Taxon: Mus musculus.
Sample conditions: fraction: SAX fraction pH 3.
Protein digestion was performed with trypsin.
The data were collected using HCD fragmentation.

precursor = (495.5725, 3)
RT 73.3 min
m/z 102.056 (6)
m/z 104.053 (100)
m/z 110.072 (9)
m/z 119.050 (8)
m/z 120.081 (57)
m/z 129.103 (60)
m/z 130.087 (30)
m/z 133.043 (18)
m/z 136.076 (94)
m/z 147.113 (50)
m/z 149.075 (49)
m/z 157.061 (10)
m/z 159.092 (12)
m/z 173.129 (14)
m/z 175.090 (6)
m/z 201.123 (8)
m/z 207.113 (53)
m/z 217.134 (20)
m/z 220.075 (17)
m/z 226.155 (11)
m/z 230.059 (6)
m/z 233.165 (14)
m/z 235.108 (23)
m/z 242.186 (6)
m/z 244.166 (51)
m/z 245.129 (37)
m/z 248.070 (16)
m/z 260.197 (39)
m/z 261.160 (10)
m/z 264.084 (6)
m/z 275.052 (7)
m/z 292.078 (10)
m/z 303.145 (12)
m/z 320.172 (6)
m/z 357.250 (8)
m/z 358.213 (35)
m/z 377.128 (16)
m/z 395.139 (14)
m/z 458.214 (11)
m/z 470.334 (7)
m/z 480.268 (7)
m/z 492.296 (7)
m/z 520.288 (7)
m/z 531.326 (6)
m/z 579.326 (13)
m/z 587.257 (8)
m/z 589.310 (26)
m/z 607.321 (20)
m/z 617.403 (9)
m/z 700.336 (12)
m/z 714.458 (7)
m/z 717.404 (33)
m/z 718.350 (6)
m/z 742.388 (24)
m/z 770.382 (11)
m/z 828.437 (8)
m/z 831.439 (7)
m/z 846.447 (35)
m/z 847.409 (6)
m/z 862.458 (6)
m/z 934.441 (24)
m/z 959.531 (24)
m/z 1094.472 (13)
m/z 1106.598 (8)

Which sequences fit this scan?
MC(cam)SFLEWRDLK
Assignment confidence: very high, 99%

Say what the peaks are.
imm E (102.056) | imm M (104.053) | imm F (120.081) | y(1)-18 (129.103) | y(1)-17 (130.087) | imm C(cam) (133.043) | y(1) (147.113) | imm W (159.092) | y(2)-18 (242.186) | y(2) (260.197) | a(2) (264.084) | b(2) (292.078) | int(C(cam)SF-18) (377.128) | int(C(cam)SF) (395.139) | int(WRD) (458.214) | y(7)(2+) (480.268) | y(4) (531.326) | int(EWRD) (587.257) | y(5) (717.404) | y(6)-18 (828.437) | y(6) (846.447) | y(7) (959.531) | y(8) (1106.598)

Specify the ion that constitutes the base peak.
The ion at m/z 104.053 is imm M, corresponding to the immonium ion of methionine.